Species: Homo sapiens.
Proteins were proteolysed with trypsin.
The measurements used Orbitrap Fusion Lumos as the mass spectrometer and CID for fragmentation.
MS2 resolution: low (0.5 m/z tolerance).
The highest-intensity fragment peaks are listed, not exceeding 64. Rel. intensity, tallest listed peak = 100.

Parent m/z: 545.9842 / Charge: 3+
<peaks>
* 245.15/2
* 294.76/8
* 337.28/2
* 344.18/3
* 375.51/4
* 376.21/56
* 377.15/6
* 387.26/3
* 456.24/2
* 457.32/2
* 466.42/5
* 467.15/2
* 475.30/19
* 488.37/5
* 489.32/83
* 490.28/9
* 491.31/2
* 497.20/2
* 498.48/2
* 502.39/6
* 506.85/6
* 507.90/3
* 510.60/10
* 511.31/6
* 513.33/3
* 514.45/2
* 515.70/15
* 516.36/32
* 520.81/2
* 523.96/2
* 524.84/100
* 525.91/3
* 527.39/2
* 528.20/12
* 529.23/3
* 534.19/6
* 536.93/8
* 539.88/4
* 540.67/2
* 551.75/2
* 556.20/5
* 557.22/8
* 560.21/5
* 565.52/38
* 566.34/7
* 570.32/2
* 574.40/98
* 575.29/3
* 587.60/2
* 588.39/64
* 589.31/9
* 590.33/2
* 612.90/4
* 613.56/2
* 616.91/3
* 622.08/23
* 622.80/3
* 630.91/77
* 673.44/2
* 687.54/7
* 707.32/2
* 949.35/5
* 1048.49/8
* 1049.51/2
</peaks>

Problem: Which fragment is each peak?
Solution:
ion	m/z
y1 +K(tmt)	376.21
y2 +L	489.32
y3 +V	588.39
y3²⁺	294.76
y4 +V	687.54
b5	560.21
b6 +F	707.32
b8 +NQ	949.35
b8²⁺	475.30
b9 +V	1048.49
b9²⁺	524.84
b10²⁺ +V	574.40
b11²⁺ +L	630.91
b9-H2O²⁺	515.70
b10-H2O²⁺	565.52
b11-H2O²⁺	622.08
y1 isotope	377.15
y2 isotope	490.28
b9 isotope	1049.51

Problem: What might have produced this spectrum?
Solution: RTNSTFNQVVLK(tmt) (confidence 0.99)

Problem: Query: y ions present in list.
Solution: y1, y2, y3 and y4.

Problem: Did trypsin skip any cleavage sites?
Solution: 1 skipped, after R1.